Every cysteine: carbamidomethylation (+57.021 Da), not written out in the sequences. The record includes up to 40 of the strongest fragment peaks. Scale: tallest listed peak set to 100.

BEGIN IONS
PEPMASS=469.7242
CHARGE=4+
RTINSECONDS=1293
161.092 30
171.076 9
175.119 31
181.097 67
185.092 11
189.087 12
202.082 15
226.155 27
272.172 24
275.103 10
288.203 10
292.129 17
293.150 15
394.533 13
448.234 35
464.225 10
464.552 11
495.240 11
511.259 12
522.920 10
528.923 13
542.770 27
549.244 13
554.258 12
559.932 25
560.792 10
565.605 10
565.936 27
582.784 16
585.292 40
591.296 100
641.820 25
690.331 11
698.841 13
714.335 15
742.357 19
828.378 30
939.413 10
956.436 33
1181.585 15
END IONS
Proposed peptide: YQTSNTPKQNEHCLR
Match confidence: 0.99
Modified residues: only the fixed ones; Precursor mass error: -0.9 ppm; Protein: Myosin heavy chain V (MyoV, Q9U487); Protein positions: 1572-1586; Precursor neutral mass: 1874.868 Da
Fragment annotation:
- int. TS-CO, 161.092
- int. TS-H2O, 171.076
- y1, 175.119
- int. TS, 189.087
- int. SN, 202.082
- int. PK, 226.155
- b2-NH3, 275.103
- y2, 288.203
- b2, 292.129
- y4(2+), 293.150
- y9(3+), 394.533
- y3, 448.234
- y12(3+), 495.240
- y13(3+), 528.923
- y8(2+), 542.770
- y9-NH3(2+), 582.784
- y4, 585.292
- y9(2+), 591.296
- y10(2+), 641.820
- y11-NH3(2+), 690.331
- y11(2+), 698.841
- y5, 714.335
- y12(2+), 742.357
- y6, 828.378
- y7-NH3, 939.413
- y7, 956.436
- y9, 1181.585

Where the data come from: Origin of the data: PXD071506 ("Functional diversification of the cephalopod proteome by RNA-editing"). Organisms in this study: Homo sapiens and Doryteuthis pealeii. Protein digestion was performed with trypsin. Instrument: Orbitrap Exploris 480, HCD.